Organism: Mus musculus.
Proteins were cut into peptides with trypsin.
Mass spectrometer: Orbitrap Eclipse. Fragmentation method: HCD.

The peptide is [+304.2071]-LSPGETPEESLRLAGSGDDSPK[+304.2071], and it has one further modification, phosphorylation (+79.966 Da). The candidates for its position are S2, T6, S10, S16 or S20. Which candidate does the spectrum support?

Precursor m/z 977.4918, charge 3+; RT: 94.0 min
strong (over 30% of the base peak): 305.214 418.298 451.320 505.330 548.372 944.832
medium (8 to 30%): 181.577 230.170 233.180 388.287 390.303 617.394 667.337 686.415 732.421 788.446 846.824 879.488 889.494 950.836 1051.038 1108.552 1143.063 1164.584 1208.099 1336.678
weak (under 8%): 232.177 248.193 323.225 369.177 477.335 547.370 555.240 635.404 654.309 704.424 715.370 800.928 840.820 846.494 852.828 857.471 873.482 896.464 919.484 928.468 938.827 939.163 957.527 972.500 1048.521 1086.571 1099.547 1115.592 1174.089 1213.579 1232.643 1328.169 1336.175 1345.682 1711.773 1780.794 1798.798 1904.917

The modification sits at S20, so the peptide is [+304.2071]-LSPGETPEESLRLAGSGDDS[+79.9663]PK[+304.2071]. The evidence from y3 at 715.370, b18 2+ at 1051.038 and b19 2+ at 1108.552 fits S20 and not S16. Fits S20, not S10: b12 2+ at 800.928, b18 2+ at 1051.038 and b19 2+ at 1108.552. What is seen for b6 at 889.494, b18 2+ at 1051.038 and b19 2+ at 1108.552 fits S20 and does not fit T6.

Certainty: secure, 99%
Peak assignments:
whole tag: 305.214
a1: 390.303
b1: 418.298
y1: 451.320
a2: 477.335
b2: 505.330
y2: 548.372
y3-H3PO4: 617.394
y3: 715.370
y4-H3PO4: 732.421
b5: 788.446
b12 2+: 800.928
b13 2+: 857.471
b6: 889.494
parent-H3PO4 3+: 944.832
y16-H3PO4 2+: 972.500
y8-H3PO4: 1048.521
b18 2+: 1051.038
b19-H2O 2+: 1099.547
b19 2+: 1108.552
b8: 1115.592
b20-H3PO4 2+: 1143.063
y20-H3PO4 2+: 1164.584
y21-H3PO4 2+: 1208.099
y20 2+: 1213.579
y10-H3PO4: 1232.643